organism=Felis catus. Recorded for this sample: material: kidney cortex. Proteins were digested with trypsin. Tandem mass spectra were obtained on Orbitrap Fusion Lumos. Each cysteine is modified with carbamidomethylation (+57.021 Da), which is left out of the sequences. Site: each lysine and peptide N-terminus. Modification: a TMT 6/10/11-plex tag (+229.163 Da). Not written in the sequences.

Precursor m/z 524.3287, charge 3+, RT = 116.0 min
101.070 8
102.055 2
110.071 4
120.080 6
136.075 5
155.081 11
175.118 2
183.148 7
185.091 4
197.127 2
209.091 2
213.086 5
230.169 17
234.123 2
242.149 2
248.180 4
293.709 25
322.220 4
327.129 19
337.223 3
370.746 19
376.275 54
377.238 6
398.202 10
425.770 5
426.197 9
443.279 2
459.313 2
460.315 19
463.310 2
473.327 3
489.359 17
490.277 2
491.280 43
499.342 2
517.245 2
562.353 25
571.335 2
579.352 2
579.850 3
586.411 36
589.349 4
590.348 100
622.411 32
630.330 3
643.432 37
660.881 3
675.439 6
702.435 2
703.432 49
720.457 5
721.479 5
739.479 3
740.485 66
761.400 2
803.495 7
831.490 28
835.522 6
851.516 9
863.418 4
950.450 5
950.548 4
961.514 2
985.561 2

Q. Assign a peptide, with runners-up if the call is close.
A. FNVIQPGPIK (prob. 99%)

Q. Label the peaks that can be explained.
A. 590.348 -> b3; 740.485 -> y5; 376.275 -> y1; 703.432 -> b4; 491.280 -> b2; 643.432 -> y4; 586.411 -> y3; 831.490 -> b5; 293.709 -> y3++; 562.353 -> a3; 370.746 -> y5++; 489.359 -> y2; 230.169 -> whole tag; 155.081 -> PG internal; 851.516 -> y6-NH3; 101.070 -> imm. Q; 803.495 -> a5; 377.238 -> b1; 120.080 -> imm. F; 675.439 -> a4; 322.220 -> y4++; 242.149 -> IQ internal; 985.561 -> b7